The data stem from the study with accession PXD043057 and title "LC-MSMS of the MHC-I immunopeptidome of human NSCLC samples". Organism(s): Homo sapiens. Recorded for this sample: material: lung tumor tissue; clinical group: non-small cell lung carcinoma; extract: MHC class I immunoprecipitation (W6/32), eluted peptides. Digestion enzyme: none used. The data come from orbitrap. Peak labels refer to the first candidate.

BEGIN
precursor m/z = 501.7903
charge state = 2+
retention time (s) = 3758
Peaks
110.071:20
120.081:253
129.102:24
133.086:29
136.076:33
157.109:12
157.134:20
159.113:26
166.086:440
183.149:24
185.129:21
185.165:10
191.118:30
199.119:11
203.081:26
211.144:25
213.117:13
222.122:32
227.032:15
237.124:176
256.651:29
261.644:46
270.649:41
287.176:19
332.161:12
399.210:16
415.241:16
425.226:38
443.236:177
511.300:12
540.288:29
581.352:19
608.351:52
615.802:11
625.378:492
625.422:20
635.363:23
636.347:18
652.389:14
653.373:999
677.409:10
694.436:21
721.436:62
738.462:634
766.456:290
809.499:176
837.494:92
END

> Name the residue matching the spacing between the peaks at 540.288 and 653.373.
The spacing comes out at 113.085. That corresponds to leucine or isoleucine (L/I), residue mass 113.084.

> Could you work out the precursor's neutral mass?
Mass (neutral) 1001.566 Da, computed as (m/z − 1.00728) × 2.

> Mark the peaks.
m/z 166.09: y(1)
m/z 237.12: y(2)
m/z 443.24: b(4)
m/z 222.12: b(4)^2
m/z 540.29: b(5)
m/z 270.65: b(5)^2
m/z 653.37: b(6)
m/z 766.46: b(7)
m/z 837.49: b(8)
m/z 425.23: b(4)-H2O
m/z 213.12: b(4)-H2O^2
m/z 261.64: b(5)-H2O^2
m/z 635.36: b(6)-H2O
m/z 636.35: b(6)-NH3
m/z 415.24: a(4)
m/z 625.38: a(6)
m/z 738.46: a(7)
m/z 809.50: a(8)
m/z 157.13: int. IA-CO
m/z 183.15: int. PL-CO
m/z 185.13: int. IA
m/z 211.14: int. PL
m/z 120.08: imm. F

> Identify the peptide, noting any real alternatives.
RQGTPLIAF
Estimated probability: 0.99

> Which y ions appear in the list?
y1 and y2.

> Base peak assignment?
m/z 653.373 represents b(6), namely the first 6 residues (RQGTPL), charge 1+.